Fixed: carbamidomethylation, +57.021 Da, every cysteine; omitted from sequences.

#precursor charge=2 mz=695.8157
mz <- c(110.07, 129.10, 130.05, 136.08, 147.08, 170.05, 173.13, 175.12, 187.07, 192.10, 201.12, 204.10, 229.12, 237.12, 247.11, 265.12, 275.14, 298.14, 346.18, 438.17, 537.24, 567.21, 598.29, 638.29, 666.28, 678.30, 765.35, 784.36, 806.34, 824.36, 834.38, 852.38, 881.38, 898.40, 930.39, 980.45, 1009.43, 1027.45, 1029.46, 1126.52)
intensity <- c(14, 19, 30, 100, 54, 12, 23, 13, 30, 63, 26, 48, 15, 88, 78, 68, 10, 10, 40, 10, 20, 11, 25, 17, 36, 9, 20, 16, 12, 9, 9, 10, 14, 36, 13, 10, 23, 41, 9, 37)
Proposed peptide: YTVENGEHVSAGQ
Posterior probability: 99%
Elemental formula: C58H87N17O23
Monoisotopic mass: 1389.6161 Da
Error: +0.6 ppm
Matched intensity: 75%
Source protein: Biotin carboxylase (SMACR_09567, A0A8S8ZG96)
Protein's organism: Sordaria macrospora
Neutral mass: 1389.617 Da
Termini: one end was not made by the enzyme
Residues the ladder does not order: Y1-T2, G6-E7
Ion assignments: 110.07 -> imm H, 130.05 -> y1-NH3+, 136.08 -> imm Y, 147.08 -> y1+, 173.13 -> internal TV-CO, 187.07 -> y2-NH3+, 201.12 -> internal TV, 204.10 -> y2+, 229.12 -> internal VE, 237.12 -> a2+, 247.11 -> b2-H2O+, 265.12 -> b2+, 275.14 -> y3+, 346.18 -> b3-H2O+, 438.17 -> internal NGEH, 598.29 -> y6+, 784.36 -> y8+, 881.38 -> y9-NH3+, 898.40 -> y9+, 930.39 -> b8+, 1009.43 -> y10-H2O+, 1027.45 -> y10+, 1029.46 -> b9+, 1126.52 -> y11+

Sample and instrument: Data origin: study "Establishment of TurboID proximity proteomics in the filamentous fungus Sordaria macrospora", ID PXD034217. Sample organism: Sordaria macrospora. Sample details: material: mycelium; medium: Sordaria Westergaard's medium with 50 nM biotin and 40 mg/L arginine; time: 4 days growth; treatment: biotin boost 10 µM, 30 min; extract: biotin affinity purification (Strep-Tactin). Cleaved with trypsin. Mass spectrometer used: Q Exactive HF. Multiply charged fragments may be listed at their singly charged m/z, since the data were charge-deconvoluted.